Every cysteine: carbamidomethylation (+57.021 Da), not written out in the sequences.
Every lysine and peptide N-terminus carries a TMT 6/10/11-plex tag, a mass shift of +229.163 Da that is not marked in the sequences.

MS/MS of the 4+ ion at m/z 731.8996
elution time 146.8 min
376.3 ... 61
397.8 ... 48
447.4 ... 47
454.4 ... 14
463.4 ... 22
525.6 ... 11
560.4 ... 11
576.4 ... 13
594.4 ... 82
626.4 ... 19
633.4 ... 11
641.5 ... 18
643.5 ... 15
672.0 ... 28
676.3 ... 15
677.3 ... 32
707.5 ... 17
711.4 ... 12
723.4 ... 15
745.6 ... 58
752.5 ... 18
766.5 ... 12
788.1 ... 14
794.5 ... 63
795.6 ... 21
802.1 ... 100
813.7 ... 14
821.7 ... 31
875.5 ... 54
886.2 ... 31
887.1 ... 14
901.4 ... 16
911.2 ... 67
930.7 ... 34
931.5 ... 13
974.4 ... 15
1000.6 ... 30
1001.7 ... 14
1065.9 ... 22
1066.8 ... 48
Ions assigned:
* 376.3 = y1 +K
* 463.4 = y2 +S
* 626.4 = y3 +Y
* 794.5 = y5 +PA
* 397.8 = y5^2
* 454.4 = y6^2 +I
* 676.3 = y11^2
* 711.4 = y12^2 +A
* 813.7 = y14^2 +GF
* 752.5 = b11^2
* 788.1 = b12^2 +A
* 930.7 = b15^2 +TIA
* 974.4 = b16^2 +S
* 1000.6 = b17-H2O^2
* 886.2 = b14-H2O^2 or y15-H2O^2
* 1065.9 = b18^2 or y8
* 795.6 = y5 13C
Hits:
1. TEEAIIYSYGFATIASAIPAYSK [high]
Mods: only the fixed ones
Elemental formula: C131[13C]8H212N26[15N]2O40
Monoisotopic mass: 2923.5625 Da
Matched intensity: 38%
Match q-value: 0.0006
Protein's organism: Homo sapiens
Precursor neutral mass: 2923.569 Da

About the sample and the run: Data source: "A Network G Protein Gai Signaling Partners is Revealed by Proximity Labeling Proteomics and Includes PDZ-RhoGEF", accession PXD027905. The sample derives from Homo sapiens. Enzymatic digestion was performed using trypsin. Fragment spectra were generated by CID and measured on Orbitrap Fusion. Fragments were measured at unit resolution, so match them within 0.5 m/z.